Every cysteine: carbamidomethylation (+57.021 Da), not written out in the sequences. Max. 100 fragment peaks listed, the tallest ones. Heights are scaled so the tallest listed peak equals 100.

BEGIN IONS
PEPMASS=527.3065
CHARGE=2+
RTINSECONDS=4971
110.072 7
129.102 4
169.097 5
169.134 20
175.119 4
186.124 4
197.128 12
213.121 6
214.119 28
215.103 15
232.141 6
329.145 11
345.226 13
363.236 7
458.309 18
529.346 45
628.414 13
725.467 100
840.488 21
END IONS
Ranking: {"GGVDPVALLGR": "99%"}
Mods: none
Error: +0.6 ppm
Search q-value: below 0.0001
Precursor neutral mass: 1052.598 Da
Stretches of unproven order: G1-V3
Ion assignments: y7 = 725.467, y5 = 529.346, b3 = 214.119, y8 = 840.488, internal PV-CO = 169.134, y4 = 458.309, internal VD = 215.103, y6 = 628.414, y3 = 345.226, internal PV = 197.128, b4 = 329.145, y7++ = 363.236, y2 = 232.141, y1 = 175.119, a3 = 186.124

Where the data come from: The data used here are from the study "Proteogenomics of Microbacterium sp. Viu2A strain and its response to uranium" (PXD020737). Derived from Microbacterium sp. Enzyme used for proteolysis: trypsin. Tandem mass spectra were obtained on Q Exactive HF.